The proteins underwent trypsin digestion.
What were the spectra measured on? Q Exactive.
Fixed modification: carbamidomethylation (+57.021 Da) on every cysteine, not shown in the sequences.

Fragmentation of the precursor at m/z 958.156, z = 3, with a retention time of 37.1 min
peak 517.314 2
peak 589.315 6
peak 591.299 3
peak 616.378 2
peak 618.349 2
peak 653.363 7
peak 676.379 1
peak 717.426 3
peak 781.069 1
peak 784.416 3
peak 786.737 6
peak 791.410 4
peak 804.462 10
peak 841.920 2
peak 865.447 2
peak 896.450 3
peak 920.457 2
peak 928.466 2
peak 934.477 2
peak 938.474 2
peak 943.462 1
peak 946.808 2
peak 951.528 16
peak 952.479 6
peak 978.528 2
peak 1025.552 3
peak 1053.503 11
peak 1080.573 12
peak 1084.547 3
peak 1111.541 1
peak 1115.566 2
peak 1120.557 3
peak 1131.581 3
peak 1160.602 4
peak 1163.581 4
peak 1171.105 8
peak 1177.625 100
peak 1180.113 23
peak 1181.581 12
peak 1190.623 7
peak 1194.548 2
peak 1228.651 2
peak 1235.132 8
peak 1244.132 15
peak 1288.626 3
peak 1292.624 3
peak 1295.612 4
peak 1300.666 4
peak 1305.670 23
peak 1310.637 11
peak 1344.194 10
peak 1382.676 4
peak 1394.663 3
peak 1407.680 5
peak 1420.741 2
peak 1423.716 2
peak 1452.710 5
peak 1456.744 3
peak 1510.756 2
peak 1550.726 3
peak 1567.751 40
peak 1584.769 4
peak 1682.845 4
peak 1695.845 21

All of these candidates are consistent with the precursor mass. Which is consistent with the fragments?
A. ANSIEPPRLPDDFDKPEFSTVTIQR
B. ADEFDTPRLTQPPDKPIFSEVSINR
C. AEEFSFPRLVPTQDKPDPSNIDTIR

A, i.e. ANSIEPPRLPDDFDKPEFSTVTIQR. Matches (b and y ions) = 22 for A, 0 for B and 0 for C.

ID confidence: 99%
Peaks accounted for: y4 = 517.31 | y10^2+ = 589.32 | y5 = 616.38 | y11^2+ = 653.36 | internal PPRLPD = 676.38 | y6 = 717.43 | y13^2+ = 784.42 | y7 = 804.46 | y14^2+ = 841.92 | b8 = 865.45 | y24^3+ = 934.48 | y8 = 951.53 | precursor-NH3^3+ = 952.48 | b9 = 978.53 | y9 = 1080.57 | y10-NH3 = 1160.60 | y20-NH3^2+ = 1171.11 | y10 = 1177.63 | b11 = 1190.62 | y21-H2O^2+ = 1235.13 | y21^2+ = 1244.13 | b12-NH3 = 1288.63 | y22^2+ = 1300.67 | y23^2+ = 1344.19 | y12 = 1420.74 | b13 = 1452.71 | b14-NH3 = 1550.73 | b14 = 1567.75 | y14 = 1682.85 | b15 = 1695.85